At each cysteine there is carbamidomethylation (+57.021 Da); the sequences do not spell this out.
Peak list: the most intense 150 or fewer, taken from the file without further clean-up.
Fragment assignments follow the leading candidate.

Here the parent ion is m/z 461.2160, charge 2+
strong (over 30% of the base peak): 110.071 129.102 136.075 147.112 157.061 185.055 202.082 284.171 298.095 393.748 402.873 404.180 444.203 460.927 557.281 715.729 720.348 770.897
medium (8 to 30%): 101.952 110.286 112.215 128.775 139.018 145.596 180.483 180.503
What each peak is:
- y1 +K, 147.11
- y2 +H, 284.17
- y3 +C, 444.20
- y4 +I, 557.28
- y5 +Y, 720.35
- b2 +SN, 202.08
- y1-18, 129.10
- b2-17, 185.06
- CH internal, 298.10
- imm H, 110.07
- imm Y, 136.08
Assignment: SNYICHK
Probability: 0.99
Close rivals: none close
Calculated monoisotopic mass: 920.4174 Da
Precursor error: +0.0 ppm
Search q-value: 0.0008

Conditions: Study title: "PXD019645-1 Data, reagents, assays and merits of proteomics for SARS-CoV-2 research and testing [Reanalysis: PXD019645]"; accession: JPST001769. Enzymatic digestion was performed using trypsin. Data were collected on Orbitrap Fusion Lumos.